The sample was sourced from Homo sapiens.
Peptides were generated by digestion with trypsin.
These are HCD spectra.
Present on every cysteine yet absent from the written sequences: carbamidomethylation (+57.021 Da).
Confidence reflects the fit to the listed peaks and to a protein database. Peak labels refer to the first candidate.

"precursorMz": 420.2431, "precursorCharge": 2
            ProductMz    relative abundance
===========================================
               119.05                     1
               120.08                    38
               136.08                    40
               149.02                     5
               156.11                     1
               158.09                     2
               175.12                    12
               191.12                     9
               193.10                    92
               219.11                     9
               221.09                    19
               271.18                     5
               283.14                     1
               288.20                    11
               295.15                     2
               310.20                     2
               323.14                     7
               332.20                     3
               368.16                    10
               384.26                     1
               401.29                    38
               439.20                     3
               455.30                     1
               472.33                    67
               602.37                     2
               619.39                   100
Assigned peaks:
y1: 175.12
y2: 288.20
y3: 401.29
y4: 472.33
y5: 619.39
y5++: 310.20
b2: 221.09
b3: 368.16
b4: 439.20
y1-NH3: 158.09
y2-NH3: 271.18
y3-NH3: 384.26
y4-NH3: 455.30
y5-NH3: 602.37
a2: 193.10
int. FA-CO: 191.12
int. FA: 219.11
int. FAI: 332.20
Imm-F: 120.08
Imm-Y: 136.08
Likeliest peptide: GYFAILR [very high]
Mods: none
Elemental formula: C41H62N10O9
Theoretical neutral mass: 838.4701 Da
Precursor error: +1.8 ppm
Neutral mass: 838.472 Da